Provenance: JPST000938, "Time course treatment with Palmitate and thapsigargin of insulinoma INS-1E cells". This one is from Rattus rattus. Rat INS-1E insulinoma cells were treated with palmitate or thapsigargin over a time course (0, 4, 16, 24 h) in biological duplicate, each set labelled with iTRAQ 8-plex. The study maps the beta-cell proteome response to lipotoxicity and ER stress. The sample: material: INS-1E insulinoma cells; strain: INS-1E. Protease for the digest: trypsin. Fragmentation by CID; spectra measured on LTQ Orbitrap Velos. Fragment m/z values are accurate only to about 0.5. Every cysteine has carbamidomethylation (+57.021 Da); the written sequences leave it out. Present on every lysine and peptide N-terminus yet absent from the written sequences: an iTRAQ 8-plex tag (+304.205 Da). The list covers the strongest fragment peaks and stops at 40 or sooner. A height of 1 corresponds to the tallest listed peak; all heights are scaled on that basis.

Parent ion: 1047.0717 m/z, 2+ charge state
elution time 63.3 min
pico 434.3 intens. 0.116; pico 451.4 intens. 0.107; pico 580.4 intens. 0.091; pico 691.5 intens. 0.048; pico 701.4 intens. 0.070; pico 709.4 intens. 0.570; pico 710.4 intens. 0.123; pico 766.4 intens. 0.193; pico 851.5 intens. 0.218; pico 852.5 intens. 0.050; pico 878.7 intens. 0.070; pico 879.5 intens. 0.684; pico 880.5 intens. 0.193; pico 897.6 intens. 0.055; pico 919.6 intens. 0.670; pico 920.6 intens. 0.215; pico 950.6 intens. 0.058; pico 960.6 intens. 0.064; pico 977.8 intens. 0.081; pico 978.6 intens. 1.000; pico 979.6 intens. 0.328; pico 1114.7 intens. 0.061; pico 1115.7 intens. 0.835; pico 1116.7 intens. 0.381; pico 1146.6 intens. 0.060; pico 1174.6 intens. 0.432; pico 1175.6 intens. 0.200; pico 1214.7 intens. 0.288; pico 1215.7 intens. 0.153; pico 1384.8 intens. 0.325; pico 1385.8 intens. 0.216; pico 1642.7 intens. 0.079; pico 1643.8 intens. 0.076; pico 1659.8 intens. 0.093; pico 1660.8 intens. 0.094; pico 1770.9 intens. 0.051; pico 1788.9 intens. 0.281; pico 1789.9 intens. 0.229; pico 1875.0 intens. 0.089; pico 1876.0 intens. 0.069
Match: ECDGIVPVPLEEK
Estimated probability: 99%
Formula: C78[13C]14H153N21[15N]2O29S; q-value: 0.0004; From protein: Small ribosomal subunit protein bS6m (Mrps6, F1M6D0); Protein positions: 148-160
Interpreted peaks:
451.4  y1+
580.4  y2+
919.6  y5+
1115.7  y7+
1214.7  y8+
1659.8  y12+
434.3  b1+
766.4  b4+
879.5  b5+
978.6  b6+
1174.6  b8+
1642.7  b12+
960.6  b6-H2O+
851.5  a5+
950.6  a6+
1146.6  a8+
709.4  b3+ or y3+
1384.8  y10+ or b10+
880.5  b5+ isotope
920.6  y5+ isotope
979.6  b6+ isotope
1116.7  y7+ isotope
1175.6  b8+ isotope
1215.7  y8+ isotope
1643.8  b12+ isotope
1660.8  y12+ isotope